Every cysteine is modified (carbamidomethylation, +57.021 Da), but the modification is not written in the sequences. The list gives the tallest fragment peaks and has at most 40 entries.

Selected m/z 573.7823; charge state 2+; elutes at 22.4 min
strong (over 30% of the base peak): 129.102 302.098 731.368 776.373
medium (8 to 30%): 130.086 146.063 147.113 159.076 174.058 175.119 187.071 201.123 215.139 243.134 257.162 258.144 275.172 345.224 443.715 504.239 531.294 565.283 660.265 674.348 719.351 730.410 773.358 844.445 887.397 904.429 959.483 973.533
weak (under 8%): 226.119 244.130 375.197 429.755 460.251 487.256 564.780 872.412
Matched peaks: 175.119 y1 +R, 345.224 y3 +GL, 460.251 y4 +D, 719.351 y7 +GMA, 776.373 y8 +G, 904.429 y9 +Q, 243.134 b2 +LE, 887.397 y9-17, 443.715 y9-18(2+), 215.139 a2, 564.780 precursor-18(2+)
Possible identities: {"LEQGGMADGLR": 0.99}
Calculated mass: 1145.5499 Da
Precursor mass error: +0.1 ppm
Share of listed intensity explained: 26%
Bonds covered: 6 of 10
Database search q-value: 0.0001
Source protein: U4/U6.U5 tri-snRNP-associated protein 1 (Sart1, Q9Z315)
Location: 351-361
Protein's organism: Mus musculus
Neutral mass: 1145.550 Da

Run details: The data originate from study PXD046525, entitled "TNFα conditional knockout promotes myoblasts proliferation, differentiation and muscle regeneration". The biological source of the sample is Mus musculus. Enzyme used for proteolysis: trypsin. Instrument: Orbitrap Exploris 480; fragmentation: HCD.